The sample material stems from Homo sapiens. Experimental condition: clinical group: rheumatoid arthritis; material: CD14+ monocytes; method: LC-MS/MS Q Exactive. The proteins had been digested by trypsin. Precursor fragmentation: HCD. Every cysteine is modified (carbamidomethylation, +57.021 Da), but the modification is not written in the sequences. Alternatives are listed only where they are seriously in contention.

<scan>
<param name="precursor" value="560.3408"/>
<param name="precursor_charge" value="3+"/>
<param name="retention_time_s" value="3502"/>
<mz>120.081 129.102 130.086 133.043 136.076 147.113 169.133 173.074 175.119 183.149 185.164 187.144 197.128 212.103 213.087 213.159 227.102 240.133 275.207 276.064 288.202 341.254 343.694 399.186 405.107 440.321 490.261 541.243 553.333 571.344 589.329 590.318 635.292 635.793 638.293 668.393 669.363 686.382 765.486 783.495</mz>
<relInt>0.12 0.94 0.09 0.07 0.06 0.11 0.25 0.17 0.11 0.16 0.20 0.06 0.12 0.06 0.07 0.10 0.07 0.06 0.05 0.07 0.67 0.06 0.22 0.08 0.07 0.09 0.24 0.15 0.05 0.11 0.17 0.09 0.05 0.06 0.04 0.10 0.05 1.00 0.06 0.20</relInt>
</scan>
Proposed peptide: VIKVITEPIPVSDLR - 0.99
Mods: none | Theoretical neutral mass: 1678.0029 Da | Mass error: -1.4 ppm | Backbone bonds with an ion: 9 of 14 | Source protein: Receptor-type tyrosine-protein phosphatase eta (PTPRJ, Q12913) | Protein positions: 200-214 | Organism: Homo sapiens | Neutral mass: 1678.001 Da | Order not fixed by the main ion series: V1-I2, I5-E7, P8-I9, S12-D13
Explained peaks: y1+ = 175.119 | y2+ = 288.202 | y4+ = 490.261 | y5+ = 589.329 | y6+ = 686.382 | y6++ = 343.694 | b2+ = 213.159 | b3+ = 341.254 | b4+ = 440.321 | b7+ = 783.495 | b7-H2O+ = 765.486 | a2+ = 185.164 | internal PV-CO = 169.133 | internal PV = 197.128 | internal EP = 227.102 | internal PVSD = 399.186